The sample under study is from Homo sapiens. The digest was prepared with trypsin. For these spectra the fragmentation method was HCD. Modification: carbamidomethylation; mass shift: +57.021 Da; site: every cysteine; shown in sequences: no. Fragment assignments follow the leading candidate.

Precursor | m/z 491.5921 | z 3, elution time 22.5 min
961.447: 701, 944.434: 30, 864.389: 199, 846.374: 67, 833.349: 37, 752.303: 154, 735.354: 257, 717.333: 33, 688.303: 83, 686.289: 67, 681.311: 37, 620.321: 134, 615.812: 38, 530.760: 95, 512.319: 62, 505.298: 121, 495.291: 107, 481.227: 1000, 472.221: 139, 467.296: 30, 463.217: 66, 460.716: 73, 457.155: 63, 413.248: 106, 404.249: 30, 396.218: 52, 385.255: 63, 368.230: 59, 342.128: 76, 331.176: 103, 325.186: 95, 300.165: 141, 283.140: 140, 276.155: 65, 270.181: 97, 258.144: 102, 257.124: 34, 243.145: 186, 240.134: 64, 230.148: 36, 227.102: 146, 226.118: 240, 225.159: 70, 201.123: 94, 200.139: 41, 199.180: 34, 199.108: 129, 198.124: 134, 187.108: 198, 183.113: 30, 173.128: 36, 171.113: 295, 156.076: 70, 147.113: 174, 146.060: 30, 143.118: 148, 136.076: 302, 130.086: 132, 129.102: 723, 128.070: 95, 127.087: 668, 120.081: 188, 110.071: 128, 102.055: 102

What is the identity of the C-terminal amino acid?
Residue: lysine (K).

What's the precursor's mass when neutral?
Neutral mass: 1471.754 Da; formula: (m/z − 1.00728) × 3.

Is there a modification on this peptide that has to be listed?
Yes, the peptide carries carbamylation on the N-terminus.

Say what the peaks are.
147.113	y1
276.155	y2
404.249	y3
505.298	y4
620.321	y5
735.354	y6
864.389	y7
961.447	y8
481.227	y8++
530.760	y9++
615.812	y11++
243.145	b2
300.165	b3
413.248	b4
512.319	b5
129.102	y1-H2O
130.086	y1-NH3
258.144	y2-H2O
717.333	y6-H2O
846.374	y7-H2O
944.434	y8-NH3
472.221	y8-H2O++
226.118	b2-NH3
283.140	b3-NH3
396.218	b4-NH3
198.124	b4-H2O++
495.291	b5-NH3
385.255	a4
143.118	internal-GL-CO
171.113	internal-GL
199.108	internal-PE-CO
227.102	internal-PE
230.148	internal-TK
270.181	internal-GLV
342.128	internal-PED
457.155	internal-PEDD
102.055	E immonium

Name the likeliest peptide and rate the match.
[+43.0058]-AKGLVPEDDTKEK
Confidence in the match: very high

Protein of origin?
Splicing factor 3A subunit 1 (SF3A1, Q15459), residues 532 to 544.

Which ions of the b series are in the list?
b2, b3, b4 and b5.